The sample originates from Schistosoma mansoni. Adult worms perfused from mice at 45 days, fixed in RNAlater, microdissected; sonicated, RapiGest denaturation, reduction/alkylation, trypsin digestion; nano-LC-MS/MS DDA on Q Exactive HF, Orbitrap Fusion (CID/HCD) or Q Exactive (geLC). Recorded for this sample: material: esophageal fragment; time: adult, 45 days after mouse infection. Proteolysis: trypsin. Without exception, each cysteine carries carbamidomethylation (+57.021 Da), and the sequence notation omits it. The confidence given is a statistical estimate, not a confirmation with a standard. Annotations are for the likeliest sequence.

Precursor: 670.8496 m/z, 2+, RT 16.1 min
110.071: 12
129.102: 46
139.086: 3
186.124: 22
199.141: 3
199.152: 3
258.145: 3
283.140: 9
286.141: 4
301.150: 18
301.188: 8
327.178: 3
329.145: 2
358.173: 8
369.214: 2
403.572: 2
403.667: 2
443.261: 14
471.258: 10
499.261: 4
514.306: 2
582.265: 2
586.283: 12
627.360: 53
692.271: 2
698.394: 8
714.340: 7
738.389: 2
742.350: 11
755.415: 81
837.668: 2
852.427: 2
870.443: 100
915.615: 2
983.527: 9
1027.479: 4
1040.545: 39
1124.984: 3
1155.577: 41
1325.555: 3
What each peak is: 301.188 is y3, 514.306 is y5, 627.360 is y6, 698.394 is y7, 755.415 is y8, 870.443 is y9, 983.527 is y10, 1040.545 is y11, 1155.577 is y12, 186.124 is b2, 301.150 is b3, 358.173 is b4, 471.258 is b5, 586.283 is b6, 714.340 is b8, 129.102 is y1-H2O, 738.389 is y8-NH3, 852.427 is y9-H2O, 283.140 is b3-H2O, 443.261 is a5, 286.141 is int. DGI, 327.178 is int. P[+15.9949]GR
Best hit: GKDGIDGAP[+15.9949]GRPGK - high
Mods: oxidation on P9 | Chemical formula: C55H93N19O20 | Monoisotopic mass: 1339.6844 Da | Precursor error: +0.2 ppm | Matched intensity: 88% | Bonds covered: 9 of 13 | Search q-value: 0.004 | Source protein: Putative collagen alpha-1(V) chain (A0A5K4FDX2) | Location: 745-758 | Taxon: Schistosoma mansoni | Measured neutral mass: 1339.685 Da | Stretches of unproven order: G1-K2, G10-R11, P12-K14